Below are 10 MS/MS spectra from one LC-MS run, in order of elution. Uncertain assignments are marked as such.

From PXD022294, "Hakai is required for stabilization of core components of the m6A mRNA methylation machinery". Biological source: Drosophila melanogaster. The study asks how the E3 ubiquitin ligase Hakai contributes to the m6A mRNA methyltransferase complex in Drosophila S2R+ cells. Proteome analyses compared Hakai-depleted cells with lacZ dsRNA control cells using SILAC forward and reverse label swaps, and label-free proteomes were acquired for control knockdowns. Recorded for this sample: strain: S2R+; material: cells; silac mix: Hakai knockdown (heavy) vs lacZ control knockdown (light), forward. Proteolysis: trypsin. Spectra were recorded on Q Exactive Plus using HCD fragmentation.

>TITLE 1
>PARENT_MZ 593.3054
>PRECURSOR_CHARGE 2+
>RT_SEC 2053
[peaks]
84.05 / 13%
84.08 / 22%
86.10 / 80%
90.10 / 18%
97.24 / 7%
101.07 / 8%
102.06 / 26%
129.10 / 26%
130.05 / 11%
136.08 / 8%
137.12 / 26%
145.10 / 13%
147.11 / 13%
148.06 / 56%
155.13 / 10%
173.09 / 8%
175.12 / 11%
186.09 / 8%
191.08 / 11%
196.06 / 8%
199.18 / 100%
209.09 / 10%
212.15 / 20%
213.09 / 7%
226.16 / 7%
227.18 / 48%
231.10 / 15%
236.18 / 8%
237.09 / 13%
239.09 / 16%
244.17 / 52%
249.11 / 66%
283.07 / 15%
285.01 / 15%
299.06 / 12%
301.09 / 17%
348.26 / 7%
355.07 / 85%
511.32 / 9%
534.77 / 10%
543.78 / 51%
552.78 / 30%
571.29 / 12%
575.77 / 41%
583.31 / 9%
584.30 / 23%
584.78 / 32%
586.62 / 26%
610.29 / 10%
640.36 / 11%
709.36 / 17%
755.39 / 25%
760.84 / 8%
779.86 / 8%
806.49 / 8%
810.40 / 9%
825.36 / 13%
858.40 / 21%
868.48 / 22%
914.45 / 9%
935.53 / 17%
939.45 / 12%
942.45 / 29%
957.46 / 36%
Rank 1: no confident match

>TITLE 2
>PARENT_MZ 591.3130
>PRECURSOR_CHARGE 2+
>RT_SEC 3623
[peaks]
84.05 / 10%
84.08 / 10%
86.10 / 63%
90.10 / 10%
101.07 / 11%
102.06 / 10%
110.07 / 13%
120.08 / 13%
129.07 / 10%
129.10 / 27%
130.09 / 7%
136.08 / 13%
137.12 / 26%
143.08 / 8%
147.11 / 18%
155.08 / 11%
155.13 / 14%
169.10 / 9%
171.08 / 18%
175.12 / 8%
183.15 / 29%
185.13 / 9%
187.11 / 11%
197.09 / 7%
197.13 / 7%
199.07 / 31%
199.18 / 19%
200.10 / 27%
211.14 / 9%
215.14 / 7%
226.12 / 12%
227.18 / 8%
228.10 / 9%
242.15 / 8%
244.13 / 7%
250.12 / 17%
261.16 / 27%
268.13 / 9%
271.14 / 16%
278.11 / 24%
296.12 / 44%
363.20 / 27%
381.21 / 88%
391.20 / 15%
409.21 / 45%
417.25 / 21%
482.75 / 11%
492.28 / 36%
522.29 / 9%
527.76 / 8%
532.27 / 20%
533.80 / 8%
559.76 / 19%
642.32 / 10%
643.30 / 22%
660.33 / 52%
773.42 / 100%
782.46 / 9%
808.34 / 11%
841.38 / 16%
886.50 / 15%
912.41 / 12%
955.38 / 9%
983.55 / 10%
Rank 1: [Delta:H(2)C(2)]-DGPILQDGVNK
Est. probability: 0.75
Close rivals: -
Peaks accounted for: Imm-Q-17 84.05; Imm-K-17 84.08; Imm-L/I 86.10; Imm-Q 101.07; y1-18 129.10; y1-17 130.09; y1 147.11; GP internal 155.08; a2 171.08; PI-28 internal 183.15; b2 199.07; IL-28 internal 199.18; PI internal 211.14; IL internal 227.18; LQ internal 242.15; y2-17 244.13; y2 261.16; a3 268.13; GVN internal 271.14; b3-18 278.11; b3 296.12; a4 381.21; b4-18 391.20; b4 409.21; y4 417.25; y9^2 492.28; b5 522.29; y5 532.27; y6-18 642.32; y6-17 643.30; y6 660.33; y7 773.42; y8 886.50; y9 983.55

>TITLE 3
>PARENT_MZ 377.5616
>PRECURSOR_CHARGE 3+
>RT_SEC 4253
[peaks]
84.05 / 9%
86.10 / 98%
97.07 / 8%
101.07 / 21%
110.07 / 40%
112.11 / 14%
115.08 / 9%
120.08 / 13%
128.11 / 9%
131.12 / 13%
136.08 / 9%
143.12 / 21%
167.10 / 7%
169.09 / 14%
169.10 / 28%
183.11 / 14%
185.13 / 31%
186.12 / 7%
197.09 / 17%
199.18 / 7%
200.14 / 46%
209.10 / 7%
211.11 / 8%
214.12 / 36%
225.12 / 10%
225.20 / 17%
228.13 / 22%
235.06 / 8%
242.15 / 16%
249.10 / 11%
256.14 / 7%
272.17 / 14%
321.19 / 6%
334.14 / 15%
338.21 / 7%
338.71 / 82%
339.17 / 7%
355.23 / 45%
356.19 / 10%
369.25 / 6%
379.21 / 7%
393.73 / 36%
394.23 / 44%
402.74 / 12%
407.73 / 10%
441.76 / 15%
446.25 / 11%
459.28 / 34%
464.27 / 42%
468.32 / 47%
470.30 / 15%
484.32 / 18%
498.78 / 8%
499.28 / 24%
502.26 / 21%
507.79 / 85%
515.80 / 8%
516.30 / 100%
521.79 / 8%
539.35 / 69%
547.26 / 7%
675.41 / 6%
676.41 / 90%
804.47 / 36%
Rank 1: VNLQHALGLR[Label:13C(6)15N(4)]
Est. probability: 0.98
Close rivals: -
Monoisotopic mass: 1129.6595 Da
Peaks accounted for: Imm-Q-17 84.05; Imm-L/I 86.10; Imm-Q 101.07; Imm-H 110.07; y1 185.13; a2 186.12; b2-17 197.09; NL-28 internal 200.14; HA internal 209.10; b2 214.12; NL internal 228.13; LQ internal 242.15; y3-17 338.21; y6^2 338.71; y3 355.23; NLQ internal 356.19; LQH internal 379.21; y7-17^2 394.23; y7^2 402.74; y8^2 459.28; y4 468.32; y9-17^2 507.79; y9^2 516.30; y5 539.35; y6 676.41; y7 804.47

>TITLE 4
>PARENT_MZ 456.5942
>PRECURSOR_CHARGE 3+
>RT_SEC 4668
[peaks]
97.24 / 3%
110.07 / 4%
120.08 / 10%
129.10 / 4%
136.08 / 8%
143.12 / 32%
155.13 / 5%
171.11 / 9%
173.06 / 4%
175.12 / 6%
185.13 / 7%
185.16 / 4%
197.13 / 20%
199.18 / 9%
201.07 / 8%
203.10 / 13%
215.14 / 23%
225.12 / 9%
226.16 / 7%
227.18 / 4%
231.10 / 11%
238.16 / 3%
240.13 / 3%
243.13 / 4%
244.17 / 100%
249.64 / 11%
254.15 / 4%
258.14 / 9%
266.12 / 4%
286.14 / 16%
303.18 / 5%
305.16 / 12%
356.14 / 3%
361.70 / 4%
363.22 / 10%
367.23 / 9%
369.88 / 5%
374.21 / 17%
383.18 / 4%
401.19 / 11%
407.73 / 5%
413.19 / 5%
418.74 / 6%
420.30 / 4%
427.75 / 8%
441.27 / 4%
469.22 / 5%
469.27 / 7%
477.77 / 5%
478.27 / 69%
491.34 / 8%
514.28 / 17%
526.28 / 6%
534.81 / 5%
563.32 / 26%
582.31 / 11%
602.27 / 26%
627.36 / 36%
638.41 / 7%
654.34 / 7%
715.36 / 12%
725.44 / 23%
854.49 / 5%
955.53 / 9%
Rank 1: ELGITESFAVK[Label:13C(6)15N(2)]R[Label:13C(6)15N(4)]
Est. probability: 0.99
Close rivals: -
Monoisotopic mass: 1366.7575 Da
Taxon: Drosophila melanogaster
Peaks accounted for: Imm-F 120.08; y1 185.13; a2 215.14; b2-18 225.12; b2 243.13; y6^2 363.22; y7-18^2 418.74; y3 420.30; y7^2 427.75; y8-18^2 469.27; y8^2 478.27; y4 491.34; y9^2 534.81; y10^2 563.32; y5 638.41; y6 725.44; y7 854.49; y8 955.53

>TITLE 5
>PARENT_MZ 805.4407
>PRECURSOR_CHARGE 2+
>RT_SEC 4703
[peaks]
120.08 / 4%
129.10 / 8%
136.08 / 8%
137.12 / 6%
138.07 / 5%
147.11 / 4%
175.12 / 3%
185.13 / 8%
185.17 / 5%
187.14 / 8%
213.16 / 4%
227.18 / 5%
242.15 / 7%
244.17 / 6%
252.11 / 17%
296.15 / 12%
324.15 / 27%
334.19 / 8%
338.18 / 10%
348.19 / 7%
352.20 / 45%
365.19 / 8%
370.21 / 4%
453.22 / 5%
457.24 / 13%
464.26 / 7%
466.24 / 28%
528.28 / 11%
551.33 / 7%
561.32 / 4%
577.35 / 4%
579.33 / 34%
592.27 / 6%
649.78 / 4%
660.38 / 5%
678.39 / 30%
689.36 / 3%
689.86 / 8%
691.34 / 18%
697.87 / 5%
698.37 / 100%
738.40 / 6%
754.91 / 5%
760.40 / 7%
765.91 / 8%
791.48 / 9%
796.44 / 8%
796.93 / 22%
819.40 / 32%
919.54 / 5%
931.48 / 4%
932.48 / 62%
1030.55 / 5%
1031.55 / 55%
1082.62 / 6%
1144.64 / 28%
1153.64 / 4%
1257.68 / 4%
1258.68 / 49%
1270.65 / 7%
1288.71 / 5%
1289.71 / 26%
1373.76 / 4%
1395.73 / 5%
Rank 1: TLHNLVIQYASQGR[Label:13C(6)15N(4)]
Est. probability: 0.99
Close rivals: -
Monoisotopic mass: 1608.8612 Da
Taxon: Drosophila melanogaster
Peaks accounted for: Imm-Y 136.08; y1 185.13; LV-28 internal 185.17; a2 187.14; LV internal 213.16; y2 242.15; HN internal 252.11; b3-18 334.19; b3 352.20; LHN internal 365.19; y3 370.21; y4 457.24; HNLV internal 464.26; b4 466.24; y5 528.28; a5 551.33; b5-18 561.32; b5 579.33; b6-18 660.38; b6 678.39; y12-18^2 689.36; y12-17^2 689.86; y6 691.34; y12^2 698.37; y13^2 754.91; b7 791.48; parent-18^2 796.44; parent-17^2 796.93; y7 819.40; b8 919.54; y8 932.48; y9 1031.55; y10 1144.64; b10 1153.64; y11 1258.68; y12 1395.73

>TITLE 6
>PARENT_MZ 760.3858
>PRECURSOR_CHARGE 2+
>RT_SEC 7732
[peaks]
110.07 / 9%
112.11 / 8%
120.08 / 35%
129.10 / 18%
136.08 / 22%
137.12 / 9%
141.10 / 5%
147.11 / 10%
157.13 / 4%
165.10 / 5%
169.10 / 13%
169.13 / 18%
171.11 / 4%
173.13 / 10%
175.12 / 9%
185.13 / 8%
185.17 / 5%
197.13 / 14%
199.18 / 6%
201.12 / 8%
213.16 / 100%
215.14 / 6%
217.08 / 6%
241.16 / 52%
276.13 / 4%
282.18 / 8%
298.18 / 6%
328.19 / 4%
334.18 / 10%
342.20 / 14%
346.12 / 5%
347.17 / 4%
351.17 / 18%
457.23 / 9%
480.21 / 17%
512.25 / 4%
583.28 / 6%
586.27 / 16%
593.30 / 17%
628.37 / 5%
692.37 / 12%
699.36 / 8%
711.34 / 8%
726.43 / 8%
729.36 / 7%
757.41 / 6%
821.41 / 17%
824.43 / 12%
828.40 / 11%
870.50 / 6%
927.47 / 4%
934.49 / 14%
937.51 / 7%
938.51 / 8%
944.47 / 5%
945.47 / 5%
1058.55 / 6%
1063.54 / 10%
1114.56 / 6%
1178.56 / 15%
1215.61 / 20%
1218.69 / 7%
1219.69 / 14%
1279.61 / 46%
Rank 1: [Delta:H(2)C(2)]-TLTDELEVIEGM[Oxidation]K
Est. probability: 0.75
Close rivals: -
Peaks accounted for: y1-18 129.10; y1 147.11; LT-18 internal 197.13; a2 213.16; LT internal 215.14; TD internal 217.08; b2 241.16; b3 342.20; TDE internal 346.12; y3 351.17; b4 457.23; y4 480.21; b5 586.27; y5 593.30; y6-64 628.37; y6 692.37; b6 699.36; y7-64 757.41; y7 821.41; b7 828.40; y8-64 870.50; b8 927.47; y8 934.49; y9 1063.54; y10-64 1114.56; y10 1178.56; y11-64 1215.61; y11 1279.61

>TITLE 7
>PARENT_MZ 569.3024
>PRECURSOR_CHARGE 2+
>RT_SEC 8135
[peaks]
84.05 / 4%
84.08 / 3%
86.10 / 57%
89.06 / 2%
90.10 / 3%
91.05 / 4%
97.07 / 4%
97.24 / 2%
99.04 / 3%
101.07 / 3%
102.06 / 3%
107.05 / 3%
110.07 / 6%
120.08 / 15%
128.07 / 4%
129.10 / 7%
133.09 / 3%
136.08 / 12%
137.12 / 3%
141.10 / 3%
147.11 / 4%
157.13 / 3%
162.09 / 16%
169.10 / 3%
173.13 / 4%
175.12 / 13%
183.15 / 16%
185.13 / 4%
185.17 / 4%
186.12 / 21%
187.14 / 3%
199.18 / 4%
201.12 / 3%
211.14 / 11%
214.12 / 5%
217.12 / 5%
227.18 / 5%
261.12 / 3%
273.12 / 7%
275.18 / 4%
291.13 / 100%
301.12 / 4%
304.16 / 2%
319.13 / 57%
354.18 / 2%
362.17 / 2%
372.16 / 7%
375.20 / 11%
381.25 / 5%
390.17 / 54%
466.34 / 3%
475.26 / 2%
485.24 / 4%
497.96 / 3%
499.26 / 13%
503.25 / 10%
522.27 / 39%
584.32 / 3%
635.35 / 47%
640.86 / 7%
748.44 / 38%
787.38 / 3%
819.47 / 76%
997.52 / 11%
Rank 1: [Delta:H(2)C(2)]-EYALLFAER
Est. probability: 0.80
Close rivals: -
Peaks accounted for: Imm-E-18 84.05; Imm-L/I 86.10; Imm-E 102.06; Imm-F 120.08; a1 128.07; Imm-Y 136.08; AL-28 internal 157.13; y1 175.12; AL internal 185.13; LL-28 internal 199.18; LL internal 227.18; a2 291.13; b2-18 301.12; y2 304.16; b2 319.13; a3 362.17; b3-18 372.16; y3 375.20; b3 390.17; a4 475.26; b4-18 485.24; b4 503.25; y4 522.27; y5 635.35; y6 748.44; y7 819.47

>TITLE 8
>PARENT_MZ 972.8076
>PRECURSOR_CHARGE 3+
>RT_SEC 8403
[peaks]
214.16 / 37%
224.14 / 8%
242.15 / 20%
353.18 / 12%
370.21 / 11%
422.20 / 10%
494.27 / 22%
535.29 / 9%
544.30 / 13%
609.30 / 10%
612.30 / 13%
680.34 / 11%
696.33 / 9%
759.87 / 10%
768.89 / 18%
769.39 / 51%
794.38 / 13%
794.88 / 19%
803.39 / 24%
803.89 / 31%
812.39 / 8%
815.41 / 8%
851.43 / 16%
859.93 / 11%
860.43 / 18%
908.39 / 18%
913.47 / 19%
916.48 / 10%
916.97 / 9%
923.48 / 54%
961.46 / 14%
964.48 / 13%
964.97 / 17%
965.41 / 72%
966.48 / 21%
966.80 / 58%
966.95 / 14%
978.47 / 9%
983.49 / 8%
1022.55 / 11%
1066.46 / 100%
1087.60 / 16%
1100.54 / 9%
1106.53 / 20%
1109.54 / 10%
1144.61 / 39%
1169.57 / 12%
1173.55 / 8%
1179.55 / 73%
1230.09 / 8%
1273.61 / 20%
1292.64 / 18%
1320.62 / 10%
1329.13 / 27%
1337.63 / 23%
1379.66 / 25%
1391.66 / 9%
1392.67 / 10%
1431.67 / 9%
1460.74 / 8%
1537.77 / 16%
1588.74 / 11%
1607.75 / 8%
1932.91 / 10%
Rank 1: QIQSLEFHPQEAQSILTGC[Nethylmaleimide]ADGYVR picked at isotope +1
Est. probability: 0.99
Close rivals: -
Monoisotopic mass: 2914.3920 Da
Taxon: Drosophila melanogaster
Peaks accounted for: a2 214.16; b2-18 224.14; b2 242.15; b3-17 353.18; b3 370.21; y4 494.27; y5 609.30; y6 680.34; b12-17^2 696.33; b13-18^2 759.87; b13^2 768.89; b13^2 iso1 769.39; b14-18^2 803.39; b14-17^2 803.89; b14^2 812.39; b15-18^2 859.93; b15-17^2 860.43; y7 908.39; b16-18^2 916.48; b16-17^2 916.97; y8 965.41; parent-18^3 966.48; parent-17^3 966.80; y17^2 966.95; b8 983.49; y9 1066.46; b19-18^2 1109.54; y20^2 1173.55; y10 1179.55; y21^2 1230.09; y22^2 1273.61; y11 1292.64; b11-17 1320.62; y23-17^2 1329.13; b11 1337.63; y12 1379.66; b12-17 1391.66; b12-17 iso1 1392.67; y17 1932.91

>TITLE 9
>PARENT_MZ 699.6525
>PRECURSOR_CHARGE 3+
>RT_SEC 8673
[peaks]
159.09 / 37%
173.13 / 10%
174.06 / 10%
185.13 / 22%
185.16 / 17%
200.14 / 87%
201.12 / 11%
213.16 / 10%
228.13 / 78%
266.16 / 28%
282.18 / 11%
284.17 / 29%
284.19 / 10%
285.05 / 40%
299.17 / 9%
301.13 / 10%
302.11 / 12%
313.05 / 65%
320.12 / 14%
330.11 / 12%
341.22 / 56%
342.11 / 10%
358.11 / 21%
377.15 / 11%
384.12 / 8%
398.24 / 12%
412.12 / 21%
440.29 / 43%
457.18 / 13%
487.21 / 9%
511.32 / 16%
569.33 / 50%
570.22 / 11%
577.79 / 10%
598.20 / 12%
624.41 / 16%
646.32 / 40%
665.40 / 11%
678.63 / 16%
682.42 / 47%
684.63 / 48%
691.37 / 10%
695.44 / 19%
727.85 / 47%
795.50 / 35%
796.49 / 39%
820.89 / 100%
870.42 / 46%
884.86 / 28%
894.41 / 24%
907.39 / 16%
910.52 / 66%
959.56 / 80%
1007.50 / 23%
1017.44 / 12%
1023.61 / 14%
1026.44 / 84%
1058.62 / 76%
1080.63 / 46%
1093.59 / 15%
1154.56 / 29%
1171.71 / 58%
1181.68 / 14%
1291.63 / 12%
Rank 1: C[Nethylmaleimide]EVWYHFLTC[Nethylmaleimide]R[Label:13C(6)15N(4)]DEK[Label:13C(6)15N(2)]
Est. probability: 0.99
Close rivals: -
Monoisotopic mass: 2095.9251 Da
Taxon: Drosophila melanogaster
Peaks accounted for: Imm-W 159.09; y2-18 266.16; y2 284.17; a2 330.11; b2 358.11; b3 457.18; WYH internal 487.21; y8^2 577.79; y9^2 646.32; y10^2 727.85; y11^2 820.89; y12^2 870.42; y6 894.41; b12^2 907.39; y7 1007.50; y8 1154.56; y9 1291.63

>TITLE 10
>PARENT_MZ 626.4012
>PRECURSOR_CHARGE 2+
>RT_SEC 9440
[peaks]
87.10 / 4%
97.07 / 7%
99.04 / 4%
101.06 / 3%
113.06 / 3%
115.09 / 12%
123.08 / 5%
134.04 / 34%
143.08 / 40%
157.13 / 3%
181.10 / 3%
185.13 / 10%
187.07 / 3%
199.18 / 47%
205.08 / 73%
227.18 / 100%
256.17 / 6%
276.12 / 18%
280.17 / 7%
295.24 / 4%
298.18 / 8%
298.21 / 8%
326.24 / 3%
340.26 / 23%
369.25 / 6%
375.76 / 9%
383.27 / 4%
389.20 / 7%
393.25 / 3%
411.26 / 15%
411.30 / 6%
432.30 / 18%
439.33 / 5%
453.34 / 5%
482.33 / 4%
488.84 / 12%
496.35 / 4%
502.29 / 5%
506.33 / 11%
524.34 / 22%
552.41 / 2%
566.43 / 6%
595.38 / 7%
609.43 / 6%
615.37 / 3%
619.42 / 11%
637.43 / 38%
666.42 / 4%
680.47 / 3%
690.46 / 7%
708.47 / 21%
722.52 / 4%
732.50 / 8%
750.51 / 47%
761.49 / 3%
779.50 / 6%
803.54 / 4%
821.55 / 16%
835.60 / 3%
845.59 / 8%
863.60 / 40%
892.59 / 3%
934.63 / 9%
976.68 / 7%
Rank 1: LLLPTVLLLAAD
Est. probability: 0.99
Close rivals: -
Monoisotopic mass: 1250.7850 Da
Taxon: Drosophila melanogaster
Peaks accounted for: AA-28 internal 115.09; y1 134.04; AA internal 143.08; LA-28 internal 157.13; LA internal 185.13; y2-18 187.07; a2 199.18; y2 205.08; b2 227.18; LAA internal 256.17; y3 276.12; PTV-18 internal 280.17; PTV internal 298.18; LLA internal 298.21; VLL internal 326.24; b3 340.26; LLAA internal 369.25; y4 389.20; LPTV internal 411.26; LLLA internal 411.30; VLLL internal 439.33; y5 502.29; PTVLL internal 524.34; a6 609.43; y6 615.37; b6-18 619.42; b6 637.43; a7 722.52; b7-18 732.50; b7 750.51; a8 835.60; b8-18 845.59; b8 863.60; b9 976.68